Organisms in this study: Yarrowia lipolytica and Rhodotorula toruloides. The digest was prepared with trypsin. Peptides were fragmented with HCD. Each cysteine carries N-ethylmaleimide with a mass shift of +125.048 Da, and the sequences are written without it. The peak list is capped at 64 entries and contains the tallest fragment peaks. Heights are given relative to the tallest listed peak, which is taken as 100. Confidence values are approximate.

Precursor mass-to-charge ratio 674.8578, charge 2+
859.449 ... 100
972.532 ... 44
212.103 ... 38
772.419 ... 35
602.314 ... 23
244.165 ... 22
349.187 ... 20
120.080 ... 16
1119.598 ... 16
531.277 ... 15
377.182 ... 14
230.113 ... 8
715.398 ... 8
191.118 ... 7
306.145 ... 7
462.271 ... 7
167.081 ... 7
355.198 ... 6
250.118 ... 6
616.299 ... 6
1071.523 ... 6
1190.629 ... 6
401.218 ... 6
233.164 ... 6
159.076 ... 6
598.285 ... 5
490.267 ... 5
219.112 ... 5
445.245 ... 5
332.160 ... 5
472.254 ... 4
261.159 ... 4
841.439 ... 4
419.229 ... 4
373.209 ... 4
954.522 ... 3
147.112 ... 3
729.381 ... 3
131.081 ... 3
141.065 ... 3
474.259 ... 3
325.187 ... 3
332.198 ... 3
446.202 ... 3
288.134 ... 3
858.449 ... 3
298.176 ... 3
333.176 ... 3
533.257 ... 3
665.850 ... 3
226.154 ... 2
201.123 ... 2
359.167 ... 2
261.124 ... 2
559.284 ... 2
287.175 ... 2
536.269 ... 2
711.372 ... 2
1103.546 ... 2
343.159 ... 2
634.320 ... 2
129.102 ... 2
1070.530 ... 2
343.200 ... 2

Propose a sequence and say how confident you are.
ASAFLSGIAGTEPK [very high, 99%]

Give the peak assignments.
m/z 859.449: y9
m/z 972.532: y10
m/z 212.103: b3-H2O
m/z 772.419: y8
m/z 602.314: y6
m/z 244.165: y2
m/z 349.187: a4
m/z 120.080: imm F
m/z 1119.598: y11
m/z 531.277: y5
m/z 377.182: b4
m/z 230.113: b3
m/z 715.398: y7
m/z 191.118: internal AF-CO
m/z 306.145: internal SAF
m/z 462.271: a5
m/z 355.198: y3-H2O
m/z 233.164: internal FL-CO
m/z 159.076: b2
m/z 490.267: b5
m/z 219.112: internal AF
m/z 472.254: b5-H2O
m/z 261.159: internal FL
m/z 841.439: y9-H2O
m/z 419.229: internal SAFL
m/z 373.209: y3
m/z 954.522: y10-H2O
m/z 147.112: y1
m/z 131.081: a2
m/z 141.065: b2-H2O
m/z 474.259: y4
m/z 332.198: internal AFL
m/z 288.134: internal SAF-H2O
m/z 665.850: prec-H2O²⁺
m/z 226.154: y2-H2O
m/z 201.123: internal LS
m/z 359.167: b4-H2O
m/z 559.284: b6-H2O
m/z 634.320: b7
m/z 129.102: y1-H2O
m/z 343.200: internal IAGT

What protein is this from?
malate dehydrogenase (FGENESH: predicted gene_15.109, A0A0K3CQJ5, Rhodotorula toruloides), residues 2262 to 2275; the same sequence is also encoded elsewhere (other genes: 2).

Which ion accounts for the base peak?
m/z 859.449: y9, the last 9 residues (SGIAGTEPK), charge 1+.